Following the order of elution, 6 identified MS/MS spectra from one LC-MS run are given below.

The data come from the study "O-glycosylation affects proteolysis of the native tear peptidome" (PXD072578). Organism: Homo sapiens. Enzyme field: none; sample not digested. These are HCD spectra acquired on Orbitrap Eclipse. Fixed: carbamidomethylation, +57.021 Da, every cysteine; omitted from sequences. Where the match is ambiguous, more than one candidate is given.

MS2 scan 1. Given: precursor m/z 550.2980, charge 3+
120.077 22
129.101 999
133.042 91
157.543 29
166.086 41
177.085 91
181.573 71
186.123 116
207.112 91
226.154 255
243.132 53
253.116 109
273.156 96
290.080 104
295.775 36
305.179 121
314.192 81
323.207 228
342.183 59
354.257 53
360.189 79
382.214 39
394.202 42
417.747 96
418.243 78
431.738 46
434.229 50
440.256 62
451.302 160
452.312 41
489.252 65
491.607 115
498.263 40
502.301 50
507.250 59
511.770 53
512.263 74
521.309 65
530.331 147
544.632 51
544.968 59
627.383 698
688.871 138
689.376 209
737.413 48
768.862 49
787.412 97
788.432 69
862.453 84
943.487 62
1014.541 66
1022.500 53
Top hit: SGKSFKAGVCPPKKSA
Posterior probability: 0.99
Could also be: none found
Labelled peaks: 177.085 (y2+) | 305.179 (y3+) | 530.331 (y5+) | 627.383 (y6+) | 314.192 (y6++) | 787.412 (y7+) | 394.202 (y7++) | 943.487 (y9+) | 1014.541 (y10+) | 688.871 (y13++) | 273.156 (b3+) | 360.189 (b4+) | 507.250 (b5+) | 382.214 (b8++) | 431.738 (b9++) | 1022.500 (b10+) | 342.183 (b4-H2O+) | 489.252 (b5-H2O+) | 544.632 (precursor-NH3+++) | 323.207 (internal PPK) | 451.302 (internal PPKK) | 133.042 (Imm-C(cam)) | 544.968 (precursor-NH3+++ iso1) | 689.376 (y13++ iso1)

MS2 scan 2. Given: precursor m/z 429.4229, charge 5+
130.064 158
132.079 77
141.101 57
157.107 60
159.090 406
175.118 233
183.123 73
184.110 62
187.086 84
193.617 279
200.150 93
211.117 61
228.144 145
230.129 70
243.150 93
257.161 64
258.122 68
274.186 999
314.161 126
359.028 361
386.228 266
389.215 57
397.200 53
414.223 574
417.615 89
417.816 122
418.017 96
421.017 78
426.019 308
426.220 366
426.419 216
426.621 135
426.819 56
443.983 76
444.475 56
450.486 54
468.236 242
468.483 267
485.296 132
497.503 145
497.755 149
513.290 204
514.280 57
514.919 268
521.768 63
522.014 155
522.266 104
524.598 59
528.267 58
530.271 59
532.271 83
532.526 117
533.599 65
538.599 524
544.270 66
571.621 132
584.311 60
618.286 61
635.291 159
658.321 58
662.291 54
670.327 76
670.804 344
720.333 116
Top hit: RAWVAWRNRCQNRDVR
Posterior probability: 0.90
Could also be: none found
Labelled peaks: 175.118 (y1+) | 274.186 (y2+) | 389.215 (y3+) | 544.270 (y12+++) | 228.144 (b2+) | 414.223 (b3+) | 513.290 (b4+) | 533.599 (b12+++) | 157.107 (y1-H2O+) | 257.161 (y2-NH3+) | 211.117 (b2-NH3+) | 397.200 (b3-NH3+) | 670.327 (b10-NH3++) | 200.150 (a2+) | 386.228 (a3+) | 485.296 (a4+) | 426.019 (precursor-NH3^5) | 528.267 (internal AWRN) | 159.090 (Imm-W) | 426.220 (precursor-NH3^5 iso1) | 426.419 (precursor-NH3^5 iso2) | 426.621 (precursor-NH3^5 iso3)

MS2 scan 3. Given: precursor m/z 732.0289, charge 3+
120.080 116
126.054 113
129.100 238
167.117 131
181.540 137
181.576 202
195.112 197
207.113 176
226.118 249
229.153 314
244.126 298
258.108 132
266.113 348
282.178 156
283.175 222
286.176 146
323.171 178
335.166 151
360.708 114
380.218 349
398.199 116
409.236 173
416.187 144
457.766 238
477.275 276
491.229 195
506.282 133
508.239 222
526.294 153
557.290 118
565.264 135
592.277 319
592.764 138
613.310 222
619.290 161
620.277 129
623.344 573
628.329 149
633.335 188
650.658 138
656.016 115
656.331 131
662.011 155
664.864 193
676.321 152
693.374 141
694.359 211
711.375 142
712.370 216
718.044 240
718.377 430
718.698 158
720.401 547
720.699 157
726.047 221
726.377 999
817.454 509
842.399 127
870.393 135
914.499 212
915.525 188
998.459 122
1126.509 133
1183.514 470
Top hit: [-17.0265]-QGPPQQGGHQQGPPPPPPGKPQ
Posterior probability: 0.99
Could also be: none found
Labelled peaks: 244.126 (y2+) | 526.294 (y5+) | 623.344 (y6+) | 720.401 (y7+) | 360.708 (y7++) | 817.454 (y8+) | 409.236 (y8++) | 914.499 (y9+) | 457.766 (y9++) | 506.282 (y10++) | 266.113 (b3+) | 491.229 (b5+) | 619.290 (b6+) | 870.393 (b9+) | 998.459 (b10+) | 1126.509 (b11+) | 1183.514 (b12+) | 592.277 (b12++) | 226.118 (y2-H2O+) | 283.175 (internal PGK) | 323.171 (internal PPQ)

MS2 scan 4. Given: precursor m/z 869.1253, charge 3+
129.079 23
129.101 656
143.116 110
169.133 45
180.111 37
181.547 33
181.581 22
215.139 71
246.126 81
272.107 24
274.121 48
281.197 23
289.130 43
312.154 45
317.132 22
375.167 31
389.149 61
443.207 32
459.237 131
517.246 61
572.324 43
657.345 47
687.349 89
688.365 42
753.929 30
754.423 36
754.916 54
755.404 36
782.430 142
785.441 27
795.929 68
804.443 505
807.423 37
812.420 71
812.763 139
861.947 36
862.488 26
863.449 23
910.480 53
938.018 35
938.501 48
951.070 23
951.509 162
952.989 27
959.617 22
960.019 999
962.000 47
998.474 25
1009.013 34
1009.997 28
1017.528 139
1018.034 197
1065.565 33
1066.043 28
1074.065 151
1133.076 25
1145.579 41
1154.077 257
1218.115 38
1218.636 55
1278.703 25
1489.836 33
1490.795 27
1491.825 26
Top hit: GIKCLDPVDTPNPTRRKPGKCPV
Posterior probability: 0.99
Could also be: none found
Labelled peaks: 215.139 (y2+) | 375.167 (y3+) | 657.345 (y6+) | 785.441 (y7+) | 753.929 (y13++) | 804.443 (y14++) | 861.947 (y15++) | 960.019 (y17++) | 1017.528 (y18++) | 1074.065 (y19++) | 1154.077 (y20++) | 1218.115 (y21++) | 812.420 (y21+++) | 459.237 (b4+) | 572.324 (b5+) | 687.349 (b6+) | 1278.703 (y11-NH3+) | 795.929 (y14-NH3++) | 951.509 (y17-NH3++) | 1009.013 (y18-NH3++) | 1065.565 (y19-NH3++) | 1145.579 (y20-NH3++) | 281.197 (b3-H2O+) | 143.116 (a2+) | 863.449 (precursor-NH3+++) | 246.126 (internal CL-CO) | 274.121 (internal CL) | 289.130 (internal KC) | 312.154 (internal DPV) | 389.149 (internal CLD) | 443.207 (internal PGKC) | 517.246 (internal KCLD) | 1018.034 (y18++ iso1)

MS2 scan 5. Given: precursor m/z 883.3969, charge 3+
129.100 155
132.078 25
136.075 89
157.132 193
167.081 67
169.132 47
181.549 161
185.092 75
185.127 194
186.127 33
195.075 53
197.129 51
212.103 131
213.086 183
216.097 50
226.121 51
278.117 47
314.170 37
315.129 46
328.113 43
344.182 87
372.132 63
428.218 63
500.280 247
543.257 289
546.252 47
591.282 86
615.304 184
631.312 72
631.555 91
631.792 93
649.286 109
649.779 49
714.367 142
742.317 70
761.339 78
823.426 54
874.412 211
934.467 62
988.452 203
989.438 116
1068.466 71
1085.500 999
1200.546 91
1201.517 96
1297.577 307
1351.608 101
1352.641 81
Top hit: LAENYKSQQSSDPDPNCVDRPVE
Posterior probability: 0.99
Could also be: none found
Labelled peaks: 344.182 (y3+) | 500.280 (y4+) | 615.304 (y5+) | 714.367 (y6+) | 874.412 (y7+) | 988.452 (y8+) | 1085.500 (y9+) | 543.257 (y9++) | 1200.546 (y10+) | 1297.577 (y11+) | 649.286 (y11++) | 185.127 (b2+) | 314.170 (b3+) | 428.218 (b4+) | 591.282 (b5+) | 934.467 (b8+) | 1351.608 (b12+) | 1201.517 (b21++) | 1068.466 (y9-NH3+) | 157.132 (a2+) | 169.132 (internal PV-CO) | 185.092 (internal DP-CO) | 197.129 (internal PV) | 212.103 (internal PN) | 213.086 (internal DP) | 216.097 (internal SQ) | 315.129 (internal AEN) | 328.113 (internal DPD) | 372.132 (internal PNC) | 136.075 (Imm-Y)

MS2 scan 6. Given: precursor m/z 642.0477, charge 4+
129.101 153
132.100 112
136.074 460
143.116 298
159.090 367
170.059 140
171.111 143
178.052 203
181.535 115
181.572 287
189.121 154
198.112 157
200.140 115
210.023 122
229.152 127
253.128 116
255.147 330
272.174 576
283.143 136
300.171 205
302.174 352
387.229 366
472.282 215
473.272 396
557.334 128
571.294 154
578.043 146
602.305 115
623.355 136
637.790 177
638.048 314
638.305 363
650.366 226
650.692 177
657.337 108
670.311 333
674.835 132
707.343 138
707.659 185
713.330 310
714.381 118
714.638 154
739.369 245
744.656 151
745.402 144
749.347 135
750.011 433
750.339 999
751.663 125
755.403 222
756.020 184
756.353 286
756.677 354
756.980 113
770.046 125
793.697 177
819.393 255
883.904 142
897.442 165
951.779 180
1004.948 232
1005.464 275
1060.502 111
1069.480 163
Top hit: WLQEGGQECECKDWFLRAPR
Posterior probability: 0.90
Could also be: none found
Labelled peaks: 272.174 (y2+) | 473.272 (y7++) | 739.369 (y11++) | 819.393 (y12++) | 883.904 (y13++) | 1004.948 (y16++) | 670.311 (y16+++) | 1069.480 (y17++) | 713.330 (y17+++) | 756.020 (y18+++) | 793.697 (y19+++) | 300.171 (b2+) | 255.147 (y2-NH3+) | 637.790 (precursor-NH3++++) | 159.090 (Imm-W) | 756.353 (y18+++ iso1)